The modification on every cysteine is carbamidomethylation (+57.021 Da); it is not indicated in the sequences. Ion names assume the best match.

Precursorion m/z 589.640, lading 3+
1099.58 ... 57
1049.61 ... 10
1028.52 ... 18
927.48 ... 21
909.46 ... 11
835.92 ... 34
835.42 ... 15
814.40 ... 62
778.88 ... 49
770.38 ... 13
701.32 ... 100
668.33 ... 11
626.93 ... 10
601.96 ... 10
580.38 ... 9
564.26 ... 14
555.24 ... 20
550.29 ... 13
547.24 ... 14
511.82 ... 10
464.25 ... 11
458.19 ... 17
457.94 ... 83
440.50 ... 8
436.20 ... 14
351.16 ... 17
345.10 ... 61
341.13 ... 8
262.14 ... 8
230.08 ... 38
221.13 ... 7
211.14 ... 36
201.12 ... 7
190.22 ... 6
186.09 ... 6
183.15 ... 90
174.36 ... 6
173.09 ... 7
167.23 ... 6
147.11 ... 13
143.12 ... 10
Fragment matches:
- 147.11: y1+ +K
- 262.14: y2+ +D
- 436.20: y4+ +SS
- 564.26: y5+ +Q
- 701.32: y6+ +H
- 351.16: y6++
- 814.40: y7+ +L
- 927.48: y8+ +L
- 464.25: y8++
- 1028.52: y9+ +T
- 1099.58: y10+ +A
- 550.29: y10++
- 778.88: y14++
- 835.42: y15++ +L
- 211.14: b2+ +PL
- 555.24: b5+ +N(deam)DN
- 668.33: b6+ +I
- 547.24: y5-NH3+
- 770.38: y14-NH3++
- 183.15: a2+
- 173.09: internal AT
- 230.08: internal DN
- 345.10: internal N(deam)DN
- 458.19: internal LN(deam)DN
Rank 1: PLN(deam)DNIATLLHQSSDK
Estimated probability: 45%
Also possible: PLNDN(deam)IATLLHQSSDK (40%)
Source protein: Myosin-9 (MYH9, P35579)
Protein positions: 591-606

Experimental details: The analysed material came from Homo sapiens. Experimental condition: strain: U2OS; material: whole cell lysate; method: SILAC (light vs heavy arginine), Q Exactive Top10 DDA. Acquired with HCD fragmentation.